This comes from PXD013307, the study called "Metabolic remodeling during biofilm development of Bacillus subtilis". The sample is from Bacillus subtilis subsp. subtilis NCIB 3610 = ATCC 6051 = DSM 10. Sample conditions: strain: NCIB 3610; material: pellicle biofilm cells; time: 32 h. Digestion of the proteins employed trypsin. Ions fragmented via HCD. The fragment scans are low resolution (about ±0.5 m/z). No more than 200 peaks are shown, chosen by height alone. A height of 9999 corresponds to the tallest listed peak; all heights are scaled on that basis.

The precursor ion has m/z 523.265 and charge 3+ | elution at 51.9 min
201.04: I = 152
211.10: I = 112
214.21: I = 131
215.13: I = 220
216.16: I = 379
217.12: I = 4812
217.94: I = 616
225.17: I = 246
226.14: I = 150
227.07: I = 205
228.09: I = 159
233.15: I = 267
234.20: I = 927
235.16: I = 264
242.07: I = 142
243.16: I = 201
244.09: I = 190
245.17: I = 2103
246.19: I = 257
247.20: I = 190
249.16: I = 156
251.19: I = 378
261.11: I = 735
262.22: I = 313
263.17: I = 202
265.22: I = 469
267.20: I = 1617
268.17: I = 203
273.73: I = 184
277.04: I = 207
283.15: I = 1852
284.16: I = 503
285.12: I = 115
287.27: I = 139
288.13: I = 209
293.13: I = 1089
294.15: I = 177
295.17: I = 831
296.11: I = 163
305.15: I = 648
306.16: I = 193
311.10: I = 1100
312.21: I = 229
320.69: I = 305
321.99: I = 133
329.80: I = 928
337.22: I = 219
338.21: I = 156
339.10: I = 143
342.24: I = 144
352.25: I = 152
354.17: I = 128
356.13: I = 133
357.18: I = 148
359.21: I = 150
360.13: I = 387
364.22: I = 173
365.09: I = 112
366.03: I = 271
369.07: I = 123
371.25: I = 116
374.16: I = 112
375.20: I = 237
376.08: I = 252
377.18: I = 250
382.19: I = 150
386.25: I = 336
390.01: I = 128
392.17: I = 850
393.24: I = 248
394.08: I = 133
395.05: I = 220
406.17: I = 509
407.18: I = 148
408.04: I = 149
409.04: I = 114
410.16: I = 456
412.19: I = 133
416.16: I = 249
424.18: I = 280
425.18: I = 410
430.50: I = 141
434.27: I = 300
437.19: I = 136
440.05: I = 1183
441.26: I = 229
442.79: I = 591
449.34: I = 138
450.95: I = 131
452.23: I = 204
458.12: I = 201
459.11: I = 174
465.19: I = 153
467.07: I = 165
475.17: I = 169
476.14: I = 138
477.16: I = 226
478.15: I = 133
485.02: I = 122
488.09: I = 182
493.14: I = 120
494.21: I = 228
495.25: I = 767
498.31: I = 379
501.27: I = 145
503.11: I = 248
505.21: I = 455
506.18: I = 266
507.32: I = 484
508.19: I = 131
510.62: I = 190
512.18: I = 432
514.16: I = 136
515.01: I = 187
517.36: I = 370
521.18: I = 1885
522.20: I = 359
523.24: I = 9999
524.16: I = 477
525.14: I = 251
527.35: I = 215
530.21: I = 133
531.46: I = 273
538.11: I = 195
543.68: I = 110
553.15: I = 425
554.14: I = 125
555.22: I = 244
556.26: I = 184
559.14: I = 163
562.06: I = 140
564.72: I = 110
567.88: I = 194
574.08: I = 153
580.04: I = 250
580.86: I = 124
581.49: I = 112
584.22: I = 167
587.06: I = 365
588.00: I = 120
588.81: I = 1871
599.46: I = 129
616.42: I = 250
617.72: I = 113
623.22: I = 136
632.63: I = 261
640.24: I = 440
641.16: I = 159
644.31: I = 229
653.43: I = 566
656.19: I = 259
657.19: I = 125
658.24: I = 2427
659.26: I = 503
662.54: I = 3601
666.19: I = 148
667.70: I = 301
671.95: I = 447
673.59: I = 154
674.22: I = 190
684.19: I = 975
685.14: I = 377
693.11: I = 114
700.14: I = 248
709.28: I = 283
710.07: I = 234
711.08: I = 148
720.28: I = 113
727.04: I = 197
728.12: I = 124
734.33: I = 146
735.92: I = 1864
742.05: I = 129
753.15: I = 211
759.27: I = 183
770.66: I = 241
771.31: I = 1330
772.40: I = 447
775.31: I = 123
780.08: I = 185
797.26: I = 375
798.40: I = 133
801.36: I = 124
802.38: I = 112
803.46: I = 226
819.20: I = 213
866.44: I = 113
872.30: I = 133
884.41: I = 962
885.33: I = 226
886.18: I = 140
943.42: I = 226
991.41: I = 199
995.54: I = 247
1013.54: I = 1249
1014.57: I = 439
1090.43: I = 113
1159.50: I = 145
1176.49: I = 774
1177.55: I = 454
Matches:
* PFFYEILHSEASK	secure
Mods: none
Elemental formula: C75H106N16O21
Monoisotopic mass: 1566.7718 Da
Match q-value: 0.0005
Protein: Putative phosphatase YxeH (yxeH, P54947)
Position in protein: 184-196
Taxon: Bacillus subtilis
Termini: one end was not made by the enzyme
Residues whose order the peaks leave open: S9-E10, S12-K13
Fragment ions: 217.12 is a2; 662.54 is y11^2+; 658.24 is y6; 245.17 is b2; 521.18 is y5; 588.81 is y10^2+; 735.92 is y12^2+; 771.31 is y7; 1013.54 is y9; 684.19 is b5; 884.41 is y8; 329.80 is y6^2+; 234.20 is y2; 392.17 is b3; 1176.49 is y10; 261.11 is y5^2+; 305.15 is y3; 442.79 is y8^2+; 653.43 is y11-H2O^2+; 659.26 is y6 M+1; 507.32 is y9^2+; 1177.55 is y10 M+1; 772.40 is y7 M+1; 640.24 is y6-H2O; 1014.57 is y9 M+1; 685.14 is b5 M+1; 522.20 is y5 M+1; 393.24 is b3 M+1; 555.22 is b4; 885.33 is y8 M+1; 641.16 is y6-H2O M+1